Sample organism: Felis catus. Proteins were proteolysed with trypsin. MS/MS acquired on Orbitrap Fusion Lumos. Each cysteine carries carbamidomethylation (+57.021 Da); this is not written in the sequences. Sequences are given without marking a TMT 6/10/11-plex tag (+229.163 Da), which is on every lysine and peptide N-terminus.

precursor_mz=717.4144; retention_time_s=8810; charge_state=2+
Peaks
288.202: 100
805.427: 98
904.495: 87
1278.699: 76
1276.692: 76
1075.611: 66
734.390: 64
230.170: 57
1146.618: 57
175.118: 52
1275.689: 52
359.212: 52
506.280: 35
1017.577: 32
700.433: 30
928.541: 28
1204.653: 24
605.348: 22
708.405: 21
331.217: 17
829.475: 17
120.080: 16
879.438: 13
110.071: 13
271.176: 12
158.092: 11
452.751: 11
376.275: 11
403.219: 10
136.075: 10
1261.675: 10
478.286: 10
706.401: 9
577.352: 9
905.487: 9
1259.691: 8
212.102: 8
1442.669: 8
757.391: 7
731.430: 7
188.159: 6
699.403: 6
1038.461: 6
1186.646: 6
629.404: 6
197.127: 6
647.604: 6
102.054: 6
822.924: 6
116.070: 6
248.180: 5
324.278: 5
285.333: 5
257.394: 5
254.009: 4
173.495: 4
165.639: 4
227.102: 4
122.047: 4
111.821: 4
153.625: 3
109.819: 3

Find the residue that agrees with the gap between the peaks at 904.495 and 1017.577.
The distance between the peaks is 113.082, which fits the residue mass of leucine or isoleucine (L/I), 113.084.

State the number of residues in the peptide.
It contains 10 residues.

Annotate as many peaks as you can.
175.118  y1 +R
288.202  y2 +L
700.433  y6
829.475  y7 +E
928.541  y8 +V
1075.611  y9 +F
359.212  b1 +E
506.280  b2 +F
605.348  b3 +V
734.390  b4 +E
805.427  b5 +A
904.495  b6 +V
1017.577  b7 +L
1146.618  b8 +E
158.092  y1-NH3
271.176  y2-NH3
331.217  a1
478.286  a2
577.352  a3
708.405  parent-H2O^2
102.054  Imm-E
120.080  Imm-F
230.170  tag ion

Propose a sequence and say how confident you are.
EFVEAVLELR
Confidence in the match: 0.99